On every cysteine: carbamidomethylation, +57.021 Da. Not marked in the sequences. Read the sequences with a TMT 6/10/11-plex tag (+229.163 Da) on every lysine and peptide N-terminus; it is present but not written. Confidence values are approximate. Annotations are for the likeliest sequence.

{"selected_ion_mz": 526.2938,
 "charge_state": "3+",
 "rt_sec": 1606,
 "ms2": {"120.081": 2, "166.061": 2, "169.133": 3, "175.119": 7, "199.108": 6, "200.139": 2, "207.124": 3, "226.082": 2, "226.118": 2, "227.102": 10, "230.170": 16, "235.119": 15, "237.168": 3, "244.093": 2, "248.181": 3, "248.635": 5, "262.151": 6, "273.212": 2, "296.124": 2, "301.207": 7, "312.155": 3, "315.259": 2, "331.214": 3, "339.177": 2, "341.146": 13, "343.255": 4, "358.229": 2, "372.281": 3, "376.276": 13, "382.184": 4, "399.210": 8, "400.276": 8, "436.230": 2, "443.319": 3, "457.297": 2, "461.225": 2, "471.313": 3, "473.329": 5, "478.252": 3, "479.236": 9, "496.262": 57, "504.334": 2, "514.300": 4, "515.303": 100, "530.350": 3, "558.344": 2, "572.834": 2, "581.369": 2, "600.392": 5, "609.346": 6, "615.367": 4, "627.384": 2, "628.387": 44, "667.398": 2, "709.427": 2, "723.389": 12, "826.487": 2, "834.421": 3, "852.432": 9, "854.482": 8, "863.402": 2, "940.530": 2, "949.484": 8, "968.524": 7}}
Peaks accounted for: y1 +R 175.119, y2 +S 262.151, y3 +H 399.210, y4 +P 496.262, y4(2+) 248.635, y5 +I 609.346, y6 +N 723.389, y7 +E 852.432, y8 +P 949.484, b1 +A 301.207, b2 +V 400.276, b3 +D 515.303, b4 +I 628.387, b6 +PE 854.482, b7 +N 968.524, y3-NH3 382.184, y4-H2O 478.252, y4-NH3 479.236, y7-H2O 834.421, a1 273.212, a2 372.281, a4 600.392, a6 826.487, a7 940.530, internal-PE-CO 199.108, internal-PH-CO 207.124, internal-EN-H2O 226.082, internal-PE 227.102, internal-PH 235.119, internal-EN 244.093, internal-PEN 341.146, intact tag 230.170
Proposed sequence: AVDIPENIPHSR
Confidence: almost certain
Also possible: -
Modified residues: only the fixed ones | Formula: C66[13C]4H114N19[15N]O21 | Calculated mass: 1575.8572 Da | Mass error: +1.5 ppm | Explained intensity: 81% | Cleavages seen: 11 of 11 | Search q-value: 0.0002 | Order not shown by the fragments: none

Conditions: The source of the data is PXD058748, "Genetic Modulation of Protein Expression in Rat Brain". In terms of species, the sample is from Rattus norvegicus. Sample details: material: whole brain. The protease here was trypsin. Instrument: Orbitrap Fusion, HCD.